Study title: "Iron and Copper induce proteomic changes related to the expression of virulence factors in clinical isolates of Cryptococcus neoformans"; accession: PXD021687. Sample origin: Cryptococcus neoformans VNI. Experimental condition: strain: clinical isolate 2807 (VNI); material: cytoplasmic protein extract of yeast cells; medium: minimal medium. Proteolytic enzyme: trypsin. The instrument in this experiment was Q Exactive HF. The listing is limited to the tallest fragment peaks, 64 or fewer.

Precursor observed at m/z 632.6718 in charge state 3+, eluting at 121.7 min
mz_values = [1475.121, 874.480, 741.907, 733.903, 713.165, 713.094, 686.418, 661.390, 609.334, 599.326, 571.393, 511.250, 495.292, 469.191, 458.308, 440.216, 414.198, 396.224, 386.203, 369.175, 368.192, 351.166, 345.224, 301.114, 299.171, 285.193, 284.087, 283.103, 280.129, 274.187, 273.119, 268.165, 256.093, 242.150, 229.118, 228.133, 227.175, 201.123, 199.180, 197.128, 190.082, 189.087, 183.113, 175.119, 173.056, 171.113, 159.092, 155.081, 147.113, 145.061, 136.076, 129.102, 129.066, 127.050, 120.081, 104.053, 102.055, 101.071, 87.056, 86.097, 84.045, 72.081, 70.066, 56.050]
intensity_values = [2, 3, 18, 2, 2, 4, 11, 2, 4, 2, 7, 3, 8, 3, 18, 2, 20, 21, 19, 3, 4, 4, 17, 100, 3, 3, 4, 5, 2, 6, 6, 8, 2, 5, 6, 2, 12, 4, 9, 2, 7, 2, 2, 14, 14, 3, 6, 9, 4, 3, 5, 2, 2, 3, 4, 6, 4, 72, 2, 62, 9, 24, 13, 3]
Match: GDQIPGLQVNGMDILAVR
Confidence in the match: secure, 99%
Modified residues: none | Molecular formula: C81H138N24O26S | Calculated mass: 1894.9935 Da | Mass error: +0.0 ppm | Protein: Pyruvate dehydrogenase E1 component subunit alpha (CNAG_07660, J9VTB3) | Residues: 266-283 | Taxon: Cryptococcus neoformans
Annotated peaks: Imm-P 70.066, Imm-V 72.081, Imm-Q-NH3 84.045, Imm-L/I 86.097, Imm-N 87.056, Imm-Q 101.071, Imm-M 104.053, a(2) 145.061, internal-PG 155.081, internal-GL 171.113, b(2) 173.056, y(1) 175.119, internal-IL-CO 199.180, internal-DI-CO 201.123, internal-IL 227.175, internal-QV 228.133, internal-DI 229.118, internal-QI 242.150, internal-IPG 268.165, a(3) 273.119, y(2) 274.187, b(3)-H2O 283.103, b(3)-NH3 284.087, internal-GLQ 299.171, b(3) 301.114, y(3) 345.224, a(4) 386.203, internal-QIPG 396.224, b(4) 414.198, y(4) 458.308, internal-PGLQV 495.292, b(5) 511.250, y(5) 571.393, y(11)-H2O^2 599.326, internal-PGLQVN 609.334, y(6) 686.418, y(14)^2 741.907, y(8) 874.480